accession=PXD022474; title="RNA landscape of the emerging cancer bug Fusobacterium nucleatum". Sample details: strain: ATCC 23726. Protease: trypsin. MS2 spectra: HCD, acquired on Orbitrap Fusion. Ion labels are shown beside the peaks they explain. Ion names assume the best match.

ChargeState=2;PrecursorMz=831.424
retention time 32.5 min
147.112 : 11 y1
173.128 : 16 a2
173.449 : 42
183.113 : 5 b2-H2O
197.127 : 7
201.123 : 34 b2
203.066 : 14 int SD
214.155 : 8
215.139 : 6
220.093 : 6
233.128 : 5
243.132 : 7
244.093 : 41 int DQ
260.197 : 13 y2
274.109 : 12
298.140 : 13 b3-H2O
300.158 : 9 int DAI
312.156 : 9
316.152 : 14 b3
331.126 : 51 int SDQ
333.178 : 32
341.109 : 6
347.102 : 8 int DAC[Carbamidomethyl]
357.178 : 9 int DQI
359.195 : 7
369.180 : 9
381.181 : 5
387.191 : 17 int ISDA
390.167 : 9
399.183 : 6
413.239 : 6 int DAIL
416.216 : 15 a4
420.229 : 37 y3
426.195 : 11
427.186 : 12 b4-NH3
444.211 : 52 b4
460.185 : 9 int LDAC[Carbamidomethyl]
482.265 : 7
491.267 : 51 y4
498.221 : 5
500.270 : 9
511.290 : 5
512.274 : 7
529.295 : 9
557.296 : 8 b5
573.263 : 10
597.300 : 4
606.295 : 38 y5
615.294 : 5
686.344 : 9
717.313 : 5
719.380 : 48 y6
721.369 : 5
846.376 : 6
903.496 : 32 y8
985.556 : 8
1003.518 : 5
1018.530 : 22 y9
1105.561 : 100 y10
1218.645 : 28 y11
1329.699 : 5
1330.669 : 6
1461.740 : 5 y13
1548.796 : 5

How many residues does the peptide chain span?
Residues: 15.

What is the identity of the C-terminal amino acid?
K, lysine.

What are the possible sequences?
ISDQISDAILDAC[Carbamidomethyl]LK - 0.99

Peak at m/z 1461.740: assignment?
The signal at m/z 1461.740 corresponds to y13, namely the last 13 residues (DQISDAILDACLK), charge 1+.

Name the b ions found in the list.
b2, b3, b4 and b5.

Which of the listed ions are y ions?
y1, y2, y3, y4, y5, y6, y8, y9, y10, y11 and y13.

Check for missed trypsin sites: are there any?
No missed sites.